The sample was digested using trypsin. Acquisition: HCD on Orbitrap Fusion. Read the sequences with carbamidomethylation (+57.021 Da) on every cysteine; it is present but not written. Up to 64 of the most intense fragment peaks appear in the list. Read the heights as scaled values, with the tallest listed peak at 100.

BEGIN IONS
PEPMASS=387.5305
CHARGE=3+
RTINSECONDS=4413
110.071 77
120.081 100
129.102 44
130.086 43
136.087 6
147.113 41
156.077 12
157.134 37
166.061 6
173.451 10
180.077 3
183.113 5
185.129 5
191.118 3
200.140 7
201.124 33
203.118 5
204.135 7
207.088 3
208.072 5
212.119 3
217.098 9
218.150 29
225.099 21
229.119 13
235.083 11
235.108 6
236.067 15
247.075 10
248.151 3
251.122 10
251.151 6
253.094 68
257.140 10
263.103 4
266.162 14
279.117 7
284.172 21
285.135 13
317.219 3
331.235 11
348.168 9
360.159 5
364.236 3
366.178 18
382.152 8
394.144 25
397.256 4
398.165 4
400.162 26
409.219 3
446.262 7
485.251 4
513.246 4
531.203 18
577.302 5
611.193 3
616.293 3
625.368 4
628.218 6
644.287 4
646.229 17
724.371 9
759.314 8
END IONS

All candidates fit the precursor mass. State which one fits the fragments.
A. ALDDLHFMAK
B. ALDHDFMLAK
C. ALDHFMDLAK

ALDHFMDLAK, option C.

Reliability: very high
Ions assigned: Imm-H = 110.071 | Imm-F = 120.081 | y1-H2O = 129.102 | y1-NH3 = 130.086 | y1 = 147.113 | a2 = 157.134 | b2 = 185.129 | y2-H2O = 200.140 | y2-NH3 = 201.124 | y2 = 218.150 | internal DH-CO = 225.099 | internal LD = 229.119 | internal MD = 247.075 | internal FM-CO = 251.122 | internal DH = 253.094 | internal HF-CO = 257.140 | internal FM = 279.117 | internal HF = 285.135 | y3 = 331.235 | internal MDL = 360.159 | internal LDH = 366.178 | internal FMD = 394.144 | internal DHF = 400.162 | y4 = 446.262 | internal LDHF = 513.246 | internal DHFM = 531.203 | y5 = 577.302 | y6 = 724.371